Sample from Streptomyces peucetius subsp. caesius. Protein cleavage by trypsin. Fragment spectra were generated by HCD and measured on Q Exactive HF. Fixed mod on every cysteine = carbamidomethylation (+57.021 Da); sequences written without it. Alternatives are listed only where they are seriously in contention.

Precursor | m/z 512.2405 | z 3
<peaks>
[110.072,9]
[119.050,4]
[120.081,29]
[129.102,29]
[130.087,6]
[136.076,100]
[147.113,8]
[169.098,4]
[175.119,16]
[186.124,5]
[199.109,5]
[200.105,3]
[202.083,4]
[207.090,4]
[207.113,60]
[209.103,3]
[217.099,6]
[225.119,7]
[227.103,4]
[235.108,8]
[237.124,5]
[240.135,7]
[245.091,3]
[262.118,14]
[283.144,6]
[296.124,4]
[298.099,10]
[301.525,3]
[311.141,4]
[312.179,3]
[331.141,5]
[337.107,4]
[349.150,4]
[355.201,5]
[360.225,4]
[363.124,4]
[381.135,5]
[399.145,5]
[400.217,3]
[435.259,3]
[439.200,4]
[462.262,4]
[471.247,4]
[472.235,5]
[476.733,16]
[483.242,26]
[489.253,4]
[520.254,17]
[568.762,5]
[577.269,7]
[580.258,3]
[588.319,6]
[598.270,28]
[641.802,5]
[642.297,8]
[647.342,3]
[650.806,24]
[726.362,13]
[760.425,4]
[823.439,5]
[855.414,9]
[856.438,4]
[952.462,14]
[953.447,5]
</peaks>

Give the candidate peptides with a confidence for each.
* AYFNSPEKN(+0.98)GNHR (confidence 99%)

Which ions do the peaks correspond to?
175.119 -> y1, 312.179 -> y2, 483.242 -> y4, 598.270 -> y5, 726.362 -> y6, 855.414 -> y7, 952.462 -> y8, 476.733 -> y8^2+, 520.254 -> y9^2+, 577.269 -> y10^2+, 650.806 -> y11^2+, 235.108 -> b2, 568.762 -> y10-NH3^2+, 641.802 -> y11-H2O^2+, 642.297 -> y11-NH3^2+, 217.099 -> b2-H2O, 207.113 -> a2, 199.109 -> int PE-CO, 202.083 -> int NS, 227.103 -> int PE, 262.118 -> int FN, 283.144 -> int YF-CO, 311.141 -> int YF, 331.141 -> int FNS-H2O, 349.150 -> int FNS, 110.072 -> immonium H, 120.081 -> immonium F, 136.076 -> immonium Y